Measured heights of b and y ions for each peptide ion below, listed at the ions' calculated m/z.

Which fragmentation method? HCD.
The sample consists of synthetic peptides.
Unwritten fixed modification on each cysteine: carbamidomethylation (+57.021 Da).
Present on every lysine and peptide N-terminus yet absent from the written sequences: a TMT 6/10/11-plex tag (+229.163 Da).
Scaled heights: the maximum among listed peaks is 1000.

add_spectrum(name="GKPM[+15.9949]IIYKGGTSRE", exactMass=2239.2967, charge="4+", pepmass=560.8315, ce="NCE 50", data=[
    (322.728, 1000, "b2 2+"),
    (287.192, 765, "b1"),
    (606.284, 582, "y6"),
    (391.194, 255, "y3"),
    (563.806, 235, "y8 2+"),
    (148.060, 224, "y1"),
    (444.772, 214, "b4 2+"),
    (304.162, 204, "y2"),
    (644.450, 194, "b2"),
    (620.348, 184, "y9 2+"),
    (549.263, 143, "y5"),
    (371.255, 133, "b3 2+"),
    (482.275, 133, "y7 2+"),
    (676.890, 112, "y10 2+"),
    (1126.605, 112, "y8"),
    (963.542, 102, "y7"),
    (501.315, 92, "b5 2+"),
    (492.241, 71, "y4"),
    (1239.689, 71, "y9"),
    (617.377, 51, "b11 3+")
])